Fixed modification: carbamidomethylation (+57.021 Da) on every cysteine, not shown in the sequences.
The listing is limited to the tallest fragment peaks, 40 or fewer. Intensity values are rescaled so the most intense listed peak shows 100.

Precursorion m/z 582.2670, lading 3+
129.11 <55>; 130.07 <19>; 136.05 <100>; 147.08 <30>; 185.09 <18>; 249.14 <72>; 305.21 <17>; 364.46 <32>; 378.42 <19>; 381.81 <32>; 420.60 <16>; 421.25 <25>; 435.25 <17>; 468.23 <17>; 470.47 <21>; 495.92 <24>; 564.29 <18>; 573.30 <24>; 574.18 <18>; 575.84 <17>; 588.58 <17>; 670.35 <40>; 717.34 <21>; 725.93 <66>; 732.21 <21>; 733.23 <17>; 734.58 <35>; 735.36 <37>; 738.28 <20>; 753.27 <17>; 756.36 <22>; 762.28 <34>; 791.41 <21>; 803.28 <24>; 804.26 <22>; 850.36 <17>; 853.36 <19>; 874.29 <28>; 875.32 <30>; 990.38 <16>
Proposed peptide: YIEYGEHDGNVYGTK (prob. 99%)
Mods: none | Precursor error: +2.9 ppm | Explained intensity: 50% | Bond coverage: 9 of 14 | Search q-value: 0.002
Identified fragments:
136.05: immonium Y
249.14: a2
725.93: y13-H2O++
129.11: y1-H2O
670.35: y12++
734.58: y13++
147.08: y1
874.29: b7-H2O
495.92: y9++
738.28: y7
853.36: y8
468.23: y4
588.58: y11++
305.21: y3
990.38: y9

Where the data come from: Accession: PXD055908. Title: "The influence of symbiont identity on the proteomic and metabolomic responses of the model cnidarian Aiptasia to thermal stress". This sample is of Exaiptasia diaphana origin. The peptides result from digestion with trypsin. Instrument: Orbitrap Fusion Lumos, HCD. Fragment tolerance: 0.5 m/z.